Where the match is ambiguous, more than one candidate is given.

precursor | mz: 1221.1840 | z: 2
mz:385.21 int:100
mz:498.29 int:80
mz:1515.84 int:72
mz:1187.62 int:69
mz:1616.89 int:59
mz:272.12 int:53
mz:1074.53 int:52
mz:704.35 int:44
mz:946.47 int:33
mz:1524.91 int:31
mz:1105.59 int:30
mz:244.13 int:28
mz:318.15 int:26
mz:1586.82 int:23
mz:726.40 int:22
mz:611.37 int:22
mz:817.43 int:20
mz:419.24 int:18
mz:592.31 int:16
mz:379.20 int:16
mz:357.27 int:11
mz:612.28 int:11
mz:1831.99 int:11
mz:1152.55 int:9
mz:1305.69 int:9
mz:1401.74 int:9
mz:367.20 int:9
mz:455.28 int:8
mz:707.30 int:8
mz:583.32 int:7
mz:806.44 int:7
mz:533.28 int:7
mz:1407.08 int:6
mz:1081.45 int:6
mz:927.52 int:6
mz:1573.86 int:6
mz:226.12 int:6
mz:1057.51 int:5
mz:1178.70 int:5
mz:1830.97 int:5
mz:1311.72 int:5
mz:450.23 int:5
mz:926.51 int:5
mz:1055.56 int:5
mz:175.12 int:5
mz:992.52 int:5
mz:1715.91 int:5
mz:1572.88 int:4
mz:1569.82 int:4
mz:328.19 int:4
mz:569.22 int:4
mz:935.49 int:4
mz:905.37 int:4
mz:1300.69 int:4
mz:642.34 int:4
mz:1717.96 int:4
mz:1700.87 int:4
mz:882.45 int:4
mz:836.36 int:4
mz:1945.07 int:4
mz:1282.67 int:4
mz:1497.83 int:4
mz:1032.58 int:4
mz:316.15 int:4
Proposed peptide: (cam)-DVLLLDVTPLSLGIETLGGVMTK (likely)
Observed mass: 2440.353 Da
Peak assignments: 244.13: a2 | 272.12: b2 | 316.15: internal DVT | 328.19: internal LDV | 367.20: b3-H2O | 379.20: y3 | 385.21: b3 | 455.28: internal LLLD | 498.29: b4 | 592.31: y6 | 611.37: b5 | 726.40: b6 | 806.44: y8 | 926.51: b8 | 935.49: y9 | 1105.59: y11 | 1305.69: y13 | 1497.83: y15-H2O | 1515.84: y15 | 1616.89: y16 | 1830.97: y18

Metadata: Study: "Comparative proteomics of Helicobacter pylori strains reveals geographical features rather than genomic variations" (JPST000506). The sample: organism: Helicobacter pylori. The digestion used trypsin.